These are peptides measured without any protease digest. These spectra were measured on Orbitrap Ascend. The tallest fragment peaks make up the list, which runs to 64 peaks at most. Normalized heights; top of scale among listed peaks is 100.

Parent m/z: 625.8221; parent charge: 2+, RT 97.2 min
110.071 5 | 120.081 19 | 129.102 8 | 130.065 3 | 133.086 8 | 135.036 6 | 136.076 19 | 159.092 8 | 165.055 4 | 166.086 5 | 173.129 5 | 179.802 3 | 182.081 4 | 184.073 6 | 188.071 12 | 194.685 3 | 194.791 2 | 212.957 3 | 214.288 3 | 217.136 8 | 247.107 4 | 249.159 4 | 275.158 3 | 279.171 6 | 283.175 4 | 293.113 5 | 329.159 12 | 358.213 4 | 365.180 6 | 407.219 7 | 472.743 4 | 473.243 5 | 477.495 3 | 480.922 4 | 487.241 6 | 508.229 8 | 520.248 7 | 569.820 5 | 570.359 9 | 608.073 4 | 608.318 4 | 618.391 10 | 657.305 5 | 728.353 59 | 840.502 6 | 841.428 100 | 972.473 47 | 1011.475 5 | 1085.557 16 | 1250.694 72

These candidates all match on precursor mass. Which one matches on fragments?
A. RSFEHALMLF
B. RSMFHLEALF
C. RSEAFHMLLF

A fits best. Matches among the b and y ions: 9 for A, 4 for B and 5 for C.

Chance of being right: 99%
Peak identities: 110.071 = Imm-H | 120.081 = Imm-F | 166.086 = y1 | 279.171 = y2 | 329.159 = b5^2 | 358.213 = LML internal | 520.248 = b4 | 657.305 = b5 | 728.353 = b6 | 841.428 = b7 | 972.473 = b8 | 1085.557 = b9